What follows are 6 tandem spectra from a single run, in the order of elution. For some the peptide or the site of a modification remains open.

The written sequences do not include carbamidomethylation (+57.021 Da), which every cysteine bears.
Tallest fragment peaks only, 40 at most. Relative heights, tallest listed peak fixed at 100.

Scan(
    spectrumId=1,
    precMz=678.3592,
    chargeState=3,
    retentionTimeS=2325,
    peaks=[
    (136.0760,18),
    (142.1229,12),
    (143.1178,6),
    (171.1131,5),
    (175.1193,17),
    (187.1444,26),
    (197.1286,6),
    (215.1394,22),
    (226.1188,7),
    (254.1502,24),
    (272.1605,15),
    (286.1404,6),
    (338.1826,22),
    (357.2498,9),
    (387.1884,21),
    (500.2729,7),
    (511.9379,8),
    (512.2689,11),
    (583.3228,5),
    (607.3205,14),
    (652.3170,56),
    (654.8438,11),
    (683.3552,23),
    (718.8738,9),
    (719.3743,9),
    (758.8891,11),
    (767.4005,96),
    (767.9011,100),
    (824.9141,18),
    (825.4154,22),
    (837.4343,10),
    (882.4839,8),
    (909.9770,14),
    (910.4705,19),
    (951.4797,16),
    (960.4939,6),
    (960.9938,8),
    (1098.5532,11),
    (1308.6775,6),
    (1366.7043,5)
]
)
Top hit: ITGLDPAGPLFNGKPHQDR (prob. 99%)
Backbone bonds with an ion: 13 of 18
Explained peaks: 175.1193 = y1 | 652.3170 = y5 | 837.4343 = y7 | 951.4797 = y8 | 1098.5532 = y9 | 1308.6775 = y11 | 654.8438 = y11++ | 683.3552 = y12++ | 718.8738 = y13++ | 767.4005 = y14++ | 824.9141 = y15++ | 960.4939 = y18++ | 215.1394 = b2 | 272.1605 = b3 | 500.2729 = b5 | 758.8891 = y14-NH3++ | 197.1286 = b2-H2O | 254.1502 = b3-H2O | 187.1444 = a2 | 143.1178 = int GL-CO | 171.1131 = int GL | 226.1188 = int PAG | 286.1404 = int GLD | 387.1884 = int TGLD | 583.3228 = int PAGPLF | 719.3743 = y13++ iso1 | 767.9011 = y14++ iso1 | 825.4154 = y15++ iso1 | 960.9938 = y18++ iso1

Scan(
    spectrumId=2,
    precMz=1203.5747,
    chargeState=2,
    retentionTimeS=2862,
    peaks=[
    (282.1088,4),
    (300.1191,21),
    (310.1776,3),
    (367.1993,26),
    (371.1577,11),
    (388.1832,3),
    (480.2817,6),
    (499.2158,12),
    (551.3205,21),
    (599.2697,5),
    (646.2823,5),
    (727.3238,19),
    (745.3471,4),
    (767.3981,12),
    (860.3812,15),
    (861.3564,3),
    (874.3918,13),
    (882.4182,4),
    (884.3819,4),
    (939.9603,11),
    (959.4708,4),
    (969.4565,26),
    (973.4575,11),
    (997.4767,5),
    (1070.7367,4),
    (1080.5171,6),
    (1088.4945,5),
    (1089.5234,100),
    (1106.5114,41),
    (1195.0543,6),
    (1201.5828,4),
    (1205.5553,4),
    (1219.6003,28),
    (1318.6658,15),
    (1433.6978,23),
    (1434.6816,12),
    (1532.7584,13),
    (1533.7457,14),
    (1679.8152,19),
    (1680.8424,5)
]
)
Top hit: LDPSDAQFVDVIHSDTDALGYK (prob. 99%)
Backbone bonds with an ion: 17 of 21
Explained peaks: 310.1776 = y2 | 367.1993 = y3 | 480.2817 = y4 | 551.3205 = y5 | 767.3981 = y7 | 882.4182 = y8 | 969.4565 = y9 | 1106.5114 = y10 | 1219.6003 = y11 | 1318.6658 = y12 | 1433.6978 = y13 | 1532.7584 = y14 | 1679.8152 = y15 | 939.9603 = y17++ | 997.4767 = y18++ | 1089.5234 = y20++ | 599.2697 = b6 | 727.3238 = b7 | 874.3918 = b8 | 973.4575 = b9 | 1088.4945 = b10 | 1201.5828 = y11-H2O | 1080.5171 = y20-H2O++ | 1195.0543 = precursor-NH3++ | 282.1088 = int DPS-H2O | 300.1191 = int DPS | 371.1577 = int PSDA | 499.2158 = int PSDAQ | 646.2823 = int PSDAQF

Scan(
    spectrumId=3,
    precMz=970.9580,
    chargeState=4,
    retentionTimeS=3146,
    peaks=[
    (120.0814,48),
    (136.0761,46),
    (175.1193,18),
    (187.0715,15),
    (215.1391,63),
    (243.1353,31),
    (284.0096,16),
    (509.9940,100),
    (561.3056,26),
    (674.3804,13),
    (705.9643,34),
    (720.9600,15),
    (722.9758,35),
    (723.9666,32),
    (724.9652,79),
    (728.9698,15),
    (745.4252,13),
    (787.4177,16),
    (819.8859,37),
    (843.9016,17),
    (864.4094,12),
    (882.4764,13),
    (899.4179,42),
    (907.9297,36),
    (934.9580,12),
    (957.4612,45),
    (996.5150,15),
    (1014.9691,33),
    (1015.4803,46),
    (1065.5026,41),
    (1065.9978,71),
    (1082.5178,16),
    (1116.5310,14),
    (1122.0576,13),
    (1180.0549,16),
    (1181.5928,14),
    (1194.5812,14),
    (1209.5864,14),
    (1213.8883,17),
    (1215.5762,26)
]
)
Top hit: EIGEATEHLTQ(+0.98)LEADLTDVQDENFNANHALSGLER (prob. 50%); else EIGEATEHLTQLEADLTDVQDENFNANHALSGLER at M+1 (prob. 35%)
Explained peaks under the best match: 175.1193 = y1 | 561.3056 = y5 | 674.3804 = y6 | 745.4252 = y7 | 882.4764 = y8 | 996.5150 = y9 | 1181.5928 = y11 | 843.9016 = y15++ | 907.9297 = y16++ | 957.4612 = y17++ | 1014.9691 = y18++ | 1065.5026 = y19++ | 1122.0576 = y20++ | 1194.5812 = y32+++ | 243.1353 = b2 | 819.8859 = b15++ | 899.4179 = y16-NH3++ | 215.1391 = a2 | 187.0715 = int GE | 120.0814 = F immonium | 1065.9978 = y19++ iso1

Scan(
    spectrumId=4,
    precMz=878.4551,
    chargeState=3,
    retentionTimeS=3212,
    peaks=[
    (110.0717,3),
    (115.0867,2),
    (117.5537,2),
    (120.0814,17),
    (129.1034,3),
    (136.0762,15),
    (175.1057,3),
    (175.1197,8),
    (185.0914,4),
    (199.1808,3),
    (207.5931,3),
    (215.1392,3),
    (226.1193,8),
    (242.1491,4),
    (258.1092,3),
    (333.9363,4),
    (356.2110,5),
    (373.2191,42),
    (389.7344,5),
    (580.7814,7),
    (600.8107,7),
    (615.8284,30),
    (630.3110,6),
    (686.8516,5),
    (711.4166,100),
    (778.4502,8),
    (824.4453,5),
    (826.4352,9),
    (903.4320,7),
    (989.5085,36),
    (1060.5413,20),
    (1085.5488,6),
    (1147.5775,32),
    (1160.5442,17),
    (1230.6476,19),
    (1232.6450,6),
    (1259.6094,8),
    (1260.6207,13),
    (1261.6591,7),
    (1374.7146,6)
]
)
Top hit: SGSVTTEQLQEVLLSAYDPQIPTR at M+1 (prob. 90%)
Backbone bonds with an ion: 10 of 23
Explained peaks: 175.1197 = y1 | 373.2191 = y3 | 711.4166 = y6 | 356.2110 = y6++ | 826.4352 = y7 | 989.5085 = y8 | 1060.5413 = y9 | 1147.5775 = y10 | 903.4320 = b9 | 1160.5442 = b11 | 1259.6094 = b12 | 226.1193 = int PQ | 242.1491 = int QL | 258.1092 = int EQ | 136.0762 = Y immonium | 1260.6207 = b12 iso1

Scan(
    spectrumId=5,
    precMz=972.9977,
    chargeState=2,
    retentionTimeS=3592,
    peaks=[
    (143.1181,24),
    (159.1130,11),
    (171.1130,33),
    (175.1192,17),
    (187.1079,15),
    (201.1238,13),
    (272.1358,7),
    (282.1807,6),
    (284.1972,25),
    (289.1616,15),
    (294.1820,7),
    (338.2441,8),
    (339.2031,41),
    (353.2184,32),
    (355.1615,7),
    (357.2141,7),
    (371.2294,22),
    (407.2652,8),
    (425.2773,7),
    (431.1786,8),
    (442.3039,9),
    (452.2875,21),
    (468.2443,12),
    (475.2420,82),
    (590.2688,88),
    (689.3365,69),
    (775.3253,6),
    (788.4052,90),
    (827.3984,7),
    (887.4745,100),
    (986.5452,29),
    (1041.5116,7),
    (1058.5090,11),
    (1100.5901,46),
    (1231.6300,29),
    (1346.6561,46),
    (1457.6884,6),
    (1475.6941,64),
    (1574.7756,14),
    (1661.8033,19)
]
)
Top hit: GLLSVEDMNVVVVDWNR (prob. 99%)
Backbone bonds with an ion: 15 of 16
Explained peaks: 175.1192 = y1 | 289.1616 = y2 | 475.2420 = y3 | 590.2688 = y4 | 689.3365 = y5 | 788.4052 = y6 | 887.4745 = y7 | 986.5452 = y8 | 1100.5901 = y9 | 1231.6300 = y10 | 1346.6561 = y11 | 1475.6941 = y12 | 1574.7756 = y13 | 1661.8033 = y14 | 171.1130 = b2 | 284.1972 = b3 | 371.2294 = b4 | 272.1358 = y2-NH3 | 1457.6884 = y12-H2O | 353.2184 = b4-H2O | 452.2875 = b5-H2O | 827.3984 = b8-H2O | 143.1181 = a2 | 159.1130 = int SV-CO | 187.1079 = int SV | 201.1238 = int LS | 431.1786 = int SVED

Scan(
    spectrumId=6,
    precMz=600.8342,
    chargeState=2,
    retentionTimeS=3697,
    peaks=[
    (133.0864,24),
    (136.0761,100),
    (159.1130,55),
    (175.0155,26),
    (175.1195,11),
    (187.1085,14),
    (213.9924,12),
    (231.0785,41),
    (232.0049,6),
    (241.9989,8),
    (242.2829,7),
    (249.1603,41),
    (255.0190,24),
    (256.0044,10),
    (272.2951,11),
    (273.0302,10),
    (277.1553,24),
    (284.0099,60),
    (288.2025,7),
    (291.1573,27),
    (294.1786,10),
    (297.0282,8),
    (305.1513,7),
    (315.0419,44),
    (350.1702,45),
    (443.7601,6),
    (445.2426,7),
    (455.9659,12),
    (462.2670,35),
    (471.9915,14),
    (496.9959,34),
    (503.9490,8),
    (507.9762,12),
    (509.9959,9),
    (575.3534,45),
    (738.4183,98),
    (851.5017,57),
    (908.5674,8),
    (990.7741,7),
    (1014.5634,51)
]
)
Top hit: SVYLYLSSLR (prob. 99%)
Backbone bonds with an ion: 7 of 9
Explained peaks: 175.1195 = y1 | 288.2025 = y2 | 462.2670 = y4 | 575.3534 = y5 | 738.4183 = y6 | 851.5017 = y7 | 1014.5634 = y8 | 187.1085 = b2 | 350.1702 = b3 | 445.2426 = b4-H2O | 159.1130 = a2 | 249.1603 = int YL-CO | 277.1553 = int YL | 136.0761 = Y immonium

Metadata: Sampled organism(s): Homo sapiens. Proteolysis: trypsin. MS2 fragmentation method: HCD.